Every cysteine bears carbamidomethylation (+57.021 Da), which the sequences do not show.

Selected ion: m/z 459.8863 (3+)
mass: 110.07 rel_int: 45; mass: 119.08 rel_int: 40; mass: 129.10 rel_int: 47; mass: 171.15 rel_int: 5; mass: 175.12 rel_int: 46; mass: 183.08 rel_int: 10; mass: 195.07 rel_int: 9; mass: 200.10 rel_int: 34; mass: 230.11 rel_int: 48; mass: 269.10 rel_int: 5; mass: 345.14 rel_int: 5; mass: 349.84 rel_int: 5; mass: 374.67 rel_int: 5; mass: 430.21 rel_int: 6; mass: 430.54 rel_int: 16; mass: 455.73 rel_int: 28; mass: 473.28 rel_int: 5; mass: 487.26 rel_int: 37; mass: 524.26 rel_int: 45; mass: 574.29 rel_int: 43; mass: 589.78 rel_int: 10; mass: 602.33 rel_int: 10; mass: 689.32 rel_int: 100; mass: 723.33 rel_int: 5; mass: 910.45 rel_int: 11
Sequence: AQMHGGGHEQGLR
Posterior probability: 99%
Modifications: none | Precursor error: +0.2 ppm | Explained intensity: 56% | Cleavages seen: 6 of 12 | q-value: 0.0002 | Protein's organism: Pseudomonas putida | Order not fixed by the main ion series: A1-Q2, G5-H8, Q10-L12
Fragment assignments:
175.12 → y_1
473.28 → y_4
602.33 → y_5
910.45 → y_9
455.73 → y_9++
524.26 → y_10++
589.78 → y_11++
200.10 → b_2
183.08 → b_2-NH3
689.32 → precursor++
110.07 → immonium H

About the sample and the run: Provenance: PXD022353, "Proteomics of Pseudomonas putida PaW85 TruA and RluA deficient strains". The sample derives from Pseudomonas putida KT2440. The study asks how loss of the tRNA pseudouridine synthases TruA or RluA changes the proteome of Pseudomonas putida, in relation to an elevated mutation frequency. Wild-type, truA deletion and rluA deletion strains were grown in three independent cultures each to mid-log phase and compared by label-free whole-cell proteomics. Sample conditions: strain: PaW85 (KT2440 isogenic); material: whole cells; genotype: rluA deletion; medium: M9 glucose + casamino acids; time: mid-log phase. Cleaved with trypsin. The peptides were measured on LTQ Orbitrap XL.